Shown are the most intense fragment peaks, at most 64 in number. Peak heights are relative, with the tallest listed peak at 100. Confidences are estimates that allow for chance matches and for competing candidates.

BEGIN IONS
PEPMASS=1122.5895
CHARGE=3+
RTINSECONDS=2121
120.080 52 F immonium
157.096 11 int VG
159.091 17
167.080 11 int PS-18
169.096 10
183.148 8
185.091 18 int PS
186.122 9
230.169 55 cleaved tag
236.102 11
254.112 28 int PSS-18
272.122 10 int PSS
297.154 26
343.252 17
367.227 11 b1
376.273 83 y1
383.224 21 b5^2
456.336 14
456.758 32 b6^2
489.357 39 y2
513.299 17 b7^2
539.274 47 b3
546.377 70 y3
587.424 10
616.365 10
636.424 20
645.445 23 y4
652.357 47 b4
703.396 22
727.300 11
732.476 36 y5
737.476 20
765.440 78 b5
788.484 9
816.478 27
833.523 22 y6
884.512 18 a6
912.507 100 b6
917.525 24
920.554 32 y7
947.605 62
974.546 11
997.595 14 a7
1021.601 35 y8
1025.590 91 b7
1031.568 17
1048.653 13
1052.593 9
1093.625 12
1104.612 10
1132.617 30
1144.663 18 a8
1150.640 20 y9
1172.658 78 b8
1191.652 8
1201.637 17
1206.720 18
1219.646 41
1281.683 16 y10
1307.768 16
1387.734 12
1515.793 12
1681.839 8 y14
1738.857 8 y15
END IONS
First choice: (+229.16)-HGDLLFLFPSSLAGPSSEMETSTSVGLK(+229.16) - 0.99
Mods: a TMT 6/10/11-plex tag on the N-terminus and a TMT 6/10/11-plex tag on K28
Monoisotopic mass: 3364.7630 Da
Cleavages seen: 19 of 27
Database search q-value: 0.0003
Precursor neutral mass: 3364.747 Da

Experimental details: The digesting enzyme was trypsin. Fragmentation type: HCD.